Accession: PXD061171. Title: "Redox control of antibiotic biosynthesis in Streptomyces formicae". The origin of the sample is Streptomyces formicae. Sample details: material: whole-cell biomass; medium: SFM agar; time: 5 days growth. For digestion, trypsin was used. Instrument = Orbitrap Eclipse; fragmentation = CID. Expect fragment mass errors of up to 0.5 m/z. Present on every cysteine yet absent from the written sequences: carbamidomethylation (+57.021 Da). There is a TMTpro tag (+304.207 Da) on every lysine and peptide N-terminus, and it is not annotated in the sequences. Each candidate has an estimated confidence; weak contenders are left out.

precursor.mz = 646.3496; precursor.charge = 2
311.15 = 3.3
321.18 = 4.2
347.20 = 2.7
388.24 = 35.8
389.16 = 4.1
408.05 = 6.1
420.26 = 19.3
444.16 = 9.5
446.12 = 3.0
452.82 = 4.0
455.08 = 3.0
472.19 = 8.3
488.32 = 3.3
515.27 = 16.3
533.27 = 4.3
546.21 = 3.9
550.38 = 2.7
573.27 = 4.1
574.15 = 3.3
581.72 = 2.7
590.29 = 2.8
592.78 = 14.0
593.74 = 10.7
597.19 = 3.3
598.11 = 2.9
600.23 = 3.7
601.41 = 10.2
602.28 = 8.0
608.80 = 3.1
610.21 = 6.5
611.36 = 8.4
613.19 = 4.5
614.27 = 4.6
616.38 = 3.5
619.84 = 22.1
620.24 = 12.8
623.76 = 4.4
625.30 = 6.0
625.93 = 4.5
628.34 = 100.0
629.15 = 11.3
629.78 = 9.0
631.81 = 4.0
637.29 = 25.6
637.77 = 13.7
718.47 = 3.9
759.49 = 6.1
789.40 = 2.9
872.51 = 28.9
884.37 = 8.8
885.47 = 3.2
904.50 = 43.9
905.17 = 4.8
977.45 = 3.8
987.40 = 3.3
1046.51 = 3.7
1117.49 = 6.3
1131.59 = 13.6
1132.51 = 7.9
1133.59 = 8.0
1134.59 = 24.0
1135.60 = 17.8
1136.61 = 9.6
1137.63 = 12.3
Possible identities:
* DLGQADAAAR (prob. 99%)
Precursor mass error: -0.5 ppm | Matched intensity: 31% | Bonds covered: 8 of 9 | Source protein: Putative transcriptional regulator (KY5_3559c, A0A291QAQ6) | Residues: 365-374 | Species: Streptomyces formicae | Observed mass: 1290.685 Da | Residues whose order the peaks leave open: none
Matched peaks:
388.24: y4
759.49: y8
872.51: y9
420.26: b1
533.27: b2
590.29: b3
718.47: b4
789.40: b5
904.50: b6
1046.51: b8
1117.49: b9
515.27: b2-H2O
637.29: precursor-H2O++
389.16: y4 M+1